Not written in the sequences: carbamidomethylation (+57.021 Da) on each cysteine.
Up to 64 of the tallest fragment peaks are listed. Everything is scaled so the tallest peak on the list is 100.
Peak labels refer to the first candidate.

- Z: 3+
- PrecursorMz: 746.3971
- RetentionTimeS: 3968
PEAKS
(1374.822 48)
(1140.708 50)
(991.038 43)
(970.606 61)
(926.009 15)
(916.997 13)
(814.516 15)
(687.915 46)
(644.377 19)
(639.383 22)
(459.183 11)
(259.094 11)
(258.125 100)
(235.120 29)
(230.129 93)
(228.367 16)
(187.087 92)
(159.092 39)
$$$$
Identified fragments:
814.52: y7
970.61: y9 +GV
1140.71: y11 +GI
639.38: y12 2+ +H
1374.82: y13 +P
687.92: y13 2+
926.01: y17 2+
258.13: b2 +AW
917.00: y17-H2O 2+
230.13: a2
235.12: internal PH
259.09: internal EE
159.09: imm W
Possible peptides:
* AWEEAFEPHGIGVAQILLTR | fairly confident, 90%
Modified residues: none; Formula: C103H157N27O29; Monoisotopic mass: 2236.1641 Da; Precursor error: +2.4 ppm; Matched intensity: 75%; Bonds covered: 7 of 19; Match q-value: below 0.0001; Species: Caulobacter vibrioides; Observed mass: 2236.169 Da

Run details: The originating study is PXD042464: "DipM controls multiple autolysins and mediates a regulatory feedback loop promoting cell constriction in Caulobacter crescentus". Sampled organism(s): Caulobacter vibrioides. The sample: strain: NA1000 derivative; material: cells; extract: anti-FLAG co-immunoprecipitation after formaldehyde crosslinking. Proteins were digested with trypsin. MS instrument: Q Exactive Plus | fragmentation: HCD.